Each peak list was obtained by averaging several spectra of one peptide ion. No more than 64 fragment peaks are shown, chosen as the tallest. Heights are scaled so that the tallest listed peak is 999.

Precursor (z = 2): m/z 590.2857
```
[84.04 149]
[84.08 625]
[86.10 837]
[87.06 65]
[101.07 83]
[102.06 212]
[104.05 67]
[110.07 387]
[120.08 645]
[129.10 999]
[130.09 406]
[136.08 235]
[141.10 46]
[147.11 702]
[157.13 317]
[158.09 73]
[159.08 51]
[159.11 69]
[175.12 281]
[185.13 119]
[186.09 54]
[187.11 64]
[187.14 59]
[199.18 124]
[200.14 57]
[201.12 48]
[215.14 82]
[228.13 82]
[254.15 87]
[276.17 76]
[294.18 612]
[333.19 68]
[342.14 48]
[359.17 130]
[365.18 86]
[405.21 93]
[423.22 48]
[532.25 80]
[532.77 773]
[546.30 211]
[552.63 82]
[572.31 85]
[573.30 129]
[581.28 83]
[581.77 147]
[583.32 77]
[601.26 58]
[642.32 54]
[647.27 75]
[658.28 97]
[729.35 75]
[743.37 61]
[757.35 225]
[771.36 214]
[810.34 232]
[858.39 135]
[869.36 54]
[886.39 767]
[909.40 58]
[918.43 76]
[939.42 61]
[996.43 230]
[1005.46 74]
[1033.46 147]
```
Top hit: N(+0.98)AREEGVEFK
Estimated confidence: 99%
Alternative assignments: none
Mods: deamidation on N1 | Monoisotopic mass: 1178.5568 Da | Share of listed intensity explained: 58% | Cleavages seen: 6 of 9 | Source protein: Glutamate synthase [NADPH] small chain (gltD, P09832) | Taxon: Escherichia coli | Order taken from the database: A2-E5
Peaks accounted for: 84.04 -> imm E-H2O | 84.08 -> imm K-NH3 | 102.06 -> imm E | 120.08 -> imm F | 129.10 -> y1-H2O | 130.09 -> y1-NH3 | 147.11 -> y1 | 159.08 -> a2 | 276.17 -> y2-H2O | 294.18 -> y2 | 405.21 -> y3-H2O | 423.22 -> y3 | 532.77 -> y9++ | 581.28 -> precursor-H2O++ | 581.77 -> precursor-NH3++ | 601.26 -> b5 | 658.28 -> b6 | 729.35 -> a7 | 757.35 -> b7 | 858.39 -> a8 | 869.36 -> b8-NH3 | 886.39 -> b8 | 1005.46 -> a9 | 1033.46 -> b9

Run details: organism=Escherichia coli. The method of fragmentation was HCD.